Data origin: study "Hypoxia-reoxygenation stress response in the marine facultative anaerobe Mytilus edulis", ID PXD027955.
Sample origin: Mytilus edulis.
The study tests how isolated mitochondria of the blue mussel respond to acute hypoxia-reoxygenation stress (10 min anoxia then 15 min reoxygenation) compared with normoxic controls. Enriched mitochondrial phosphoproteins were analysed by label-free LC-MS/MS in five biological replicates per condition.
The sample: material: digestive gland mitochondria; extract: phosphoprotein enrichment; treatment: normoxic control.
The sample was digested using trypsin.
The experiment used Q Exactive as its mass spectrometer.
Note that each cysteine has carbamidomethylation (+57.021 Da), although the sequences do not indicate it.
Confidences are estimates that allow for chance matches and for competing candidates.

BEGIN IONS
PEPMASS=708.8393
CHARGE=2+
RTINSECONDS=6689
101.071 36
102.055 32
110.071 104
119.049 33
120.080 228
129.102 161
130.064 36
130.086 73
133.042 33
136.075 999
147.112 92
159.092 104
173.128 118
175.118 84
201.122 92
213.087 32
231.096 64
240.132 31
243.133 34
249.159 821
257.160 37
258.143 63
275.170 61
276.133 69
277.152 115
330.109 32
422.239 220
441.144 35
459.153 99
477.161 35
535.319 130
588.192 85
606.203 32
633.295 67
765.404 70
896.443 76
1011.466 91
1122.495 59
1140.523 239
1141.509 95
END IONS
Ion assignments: 147.11 is y1 +K, 275.17 is y2 +Q, 422.24 is y3 +F, 535.32 is y4 +I, 765.40 is y6 +TE, 896.44 is y7 +M, 1011.47 is y8 +D, 1140.52 is y9 +E, 277.15 is b2 +YI, 129.10 is y1-H2O, 130.09 is y1-NH3, 257.16 is y2-H2O, 258.14 is y2-NH3, 1122.50 is y9-H2O, 249.16 is a2, 213.09 is int TE-H2O, 231.10 is int TE, 243.13 is int IE, 276.13 is int FQ, 477.16 is int EDMT, 101.07 is imm. Q, 102.06 is imm. E, 120.08 is imm. F, 136.08 is imm. Y
Sequence: YIEDMTEIFQK
Assignment confidence: 99%
Mods: none
Molecular formula: C64H97N13O21S
Intensity explained: 78%
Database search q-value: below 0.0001
From protein: PACSIN (MEDL_31775, A0A8S3SMM5)
Organism: Mytilus edulis